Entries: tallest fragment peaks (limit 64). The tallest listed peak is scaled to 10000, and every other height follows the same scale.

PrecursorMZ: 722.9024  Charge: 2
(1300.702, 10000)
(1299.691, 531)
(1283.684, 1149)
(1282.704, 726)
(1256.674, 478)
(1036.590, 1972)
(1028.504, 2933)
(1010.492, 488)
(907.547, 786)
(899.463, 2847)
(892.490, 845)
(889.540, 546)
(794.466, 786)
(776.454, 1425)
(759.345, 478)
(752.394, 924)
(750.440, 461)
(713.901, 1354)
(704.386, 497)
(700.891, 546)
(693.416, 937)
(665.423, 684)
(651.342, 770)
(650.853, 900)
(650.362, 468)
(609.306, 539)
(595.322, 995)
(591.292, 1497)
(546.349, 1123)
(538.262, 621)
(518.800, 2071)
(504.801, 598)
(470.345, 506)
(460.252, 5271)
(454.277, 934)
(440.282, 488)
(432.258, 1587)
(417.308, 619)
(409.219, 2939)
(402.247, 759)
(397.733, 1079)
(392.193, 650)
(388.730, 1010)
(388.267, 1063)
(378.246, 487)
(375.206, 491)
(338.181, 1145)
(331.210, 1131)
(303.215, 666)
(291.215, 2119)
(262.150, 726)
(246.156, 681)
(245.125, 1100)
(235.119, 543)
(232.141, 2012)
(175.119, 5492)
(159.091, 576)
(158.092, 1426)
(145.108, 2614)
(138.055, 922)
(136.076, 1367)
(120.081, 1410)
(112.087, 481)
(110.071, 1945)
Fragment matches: {"175.119": "y1 +R", "262.150": "y2 +S", "409.219": "y3 +F", "538.262": "y4 +E", "651.342": "y5 +L", "752.394": "y6 +T", "899.463": "y7 +F", "1028.504": "y8 +E", "417.308": "b1 +(itraq4)-K(itraq4)", "546.349": "b2 +E", "693.416": "b3 +F", "794.466": "b4 +T", "397.733": "b4 2+", "907.547": "b5 +L", "454.277": "b5 2+", "1036.590": "b6 +E", "518.800": "b6 2+", "158.092": "y1-NH3", "245.125": "y2-NH3", "392.193": "y3-NH3", "1010.492": "y8-H2O", "776.454": "b4-H2O", "388.730": "b4-H2O 2+", "889.540": "b5-H2O", "665.423": "a3", "713.901": "precursor-H2O 2+", "112.087": "immonium R-NH3", "120.081": "immonium F", "145.108": "tag ion"}
Sequence: (itraq4)-K(itraq4)EFTLEFSR (prob. 99%)
Formula: C61[13C]6H105N15[15N]2O18
Calculated mass: 1443.7965 Da
Precursor mass error: -4.4 ppm
Cleavages seen: 8 of 8
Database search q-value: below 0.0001
Observed mass: 1443.790 Da
Order not fixed by the main ion series: none

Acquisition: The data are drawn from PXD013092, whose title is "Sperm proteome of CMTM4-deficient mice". The biological source of the sample is Mus musculus. Experimental condition: material: sperm; itraq mix: Cmtm4 knockout and wild type. Digestion protease: trypsin. Instrument | Q Exactive.